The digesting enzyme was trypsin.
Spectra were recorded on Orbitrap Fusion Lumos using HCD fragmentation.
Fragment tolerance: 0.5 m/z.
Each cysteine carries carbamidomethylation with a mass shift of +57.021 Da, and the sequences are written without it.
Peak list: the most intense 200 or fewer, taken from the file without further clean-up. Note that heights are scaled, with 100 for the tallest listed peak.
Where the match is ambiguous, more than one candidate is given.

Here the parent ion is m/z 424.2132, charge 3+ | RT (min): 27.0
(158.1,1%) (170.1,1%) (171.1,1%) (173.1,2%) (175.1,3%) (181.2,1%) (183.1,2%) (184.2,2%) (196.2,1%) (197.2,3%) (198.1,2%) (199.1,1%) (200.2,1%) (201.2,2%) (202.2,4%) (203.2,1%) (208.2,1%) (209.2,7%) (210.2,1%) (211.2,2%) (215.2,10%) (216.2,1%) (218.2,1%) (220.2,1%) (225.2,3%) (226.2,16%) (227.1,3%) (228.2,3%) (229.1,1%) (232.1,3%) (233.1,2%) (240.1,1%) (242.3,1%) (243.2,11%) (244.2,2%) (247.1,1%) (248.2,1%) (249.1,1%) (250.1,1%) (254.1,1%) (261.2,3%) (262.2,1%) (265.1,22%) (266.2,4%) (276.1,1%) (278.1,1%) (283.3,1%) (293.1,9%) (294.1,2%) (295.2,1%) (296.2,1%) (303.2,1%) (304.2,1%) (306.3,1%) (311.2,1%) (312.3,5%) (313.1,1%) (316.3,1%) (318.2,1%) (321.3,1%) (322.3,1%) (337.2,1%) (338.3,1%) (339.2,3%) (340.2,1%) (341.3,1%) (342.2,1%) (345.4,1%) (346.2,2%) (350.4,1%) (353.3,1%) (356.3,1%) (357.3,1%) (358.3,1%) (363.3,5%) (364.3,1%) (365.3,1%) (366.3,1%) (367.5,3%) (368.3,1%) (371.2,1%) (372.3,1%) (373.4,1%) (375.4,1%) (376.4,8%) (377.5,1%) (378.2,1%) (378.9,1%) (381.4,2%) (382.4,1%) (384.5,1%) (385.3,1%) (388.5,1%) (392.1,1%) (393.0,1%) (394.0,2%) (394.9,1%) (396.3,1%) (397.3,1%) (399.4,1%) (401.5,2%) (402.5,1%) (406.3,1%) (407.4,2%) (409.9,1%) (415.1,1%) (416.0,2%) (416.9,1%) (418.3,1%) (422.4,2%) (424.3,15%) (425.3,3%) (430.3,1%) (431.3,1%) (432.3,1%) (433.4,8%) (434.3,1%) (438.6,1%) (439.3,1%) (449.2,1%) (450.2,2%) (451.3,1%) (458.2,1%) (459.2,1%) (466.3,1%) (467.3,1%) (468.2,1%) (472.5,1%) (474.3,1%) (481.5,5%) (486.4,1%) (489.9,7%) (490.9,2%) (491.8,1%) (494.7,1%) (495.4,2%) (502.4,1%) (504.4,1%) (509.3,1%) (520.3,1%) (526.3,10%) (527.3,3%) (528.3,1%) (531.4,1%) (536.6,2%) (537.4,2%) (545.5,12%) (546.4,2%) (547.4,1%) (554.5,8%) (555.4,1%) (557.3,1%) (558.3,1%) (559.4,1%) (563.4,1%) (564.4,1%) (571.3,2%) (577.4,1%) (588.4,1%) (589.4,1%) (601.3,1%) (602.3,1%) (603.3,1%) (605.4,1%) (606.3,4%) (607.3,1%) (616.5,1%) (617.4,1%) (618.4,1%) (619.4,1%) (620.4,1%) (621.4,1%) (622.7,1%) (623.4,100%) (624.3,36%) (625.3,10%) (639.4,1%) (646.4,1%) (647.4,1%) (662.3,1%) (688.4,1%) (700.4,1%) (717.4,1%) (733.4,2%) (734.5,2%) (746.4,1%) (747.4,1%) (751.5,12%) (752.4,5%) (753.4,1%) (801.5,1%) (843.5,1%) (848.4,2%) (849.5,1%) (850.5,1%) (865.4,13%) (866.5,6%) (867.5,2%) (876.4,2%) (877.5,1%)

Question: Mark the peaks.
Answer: 175.1 is y1; 232.1 is y2; 363.3 is y3; 526.3 is y4; 623.4 is y5; 312.3 is y5(2+); 751.5 is y6; 376.4 is y6(2+); 865.4 is y7; 433.4 is y7(2+); 489.9 is y8(2+); 554.5 is y9(2+); 293.1 is b2; 215.2 is y2-17; 606.3 is y5-17; 848.4 is y7-17; 545.5 is y9-18(2+); 265.1 is a2; 364.3 is y3 isotope; 527.3 is y4 isotope; 607.3 is y5-17 isotope; 624.3 is y5 isotope; 752.4 is y6 isotope; 849.5 is y7-17 isotope; 866.5 is y7 isotope

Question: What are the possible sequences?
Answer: YEINKPYMGR, probability 0.99

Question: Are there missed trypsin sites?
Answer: None.

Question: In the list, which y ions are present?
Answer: y1, y2, y3, y4, y5, y6, y7, y8 and y9.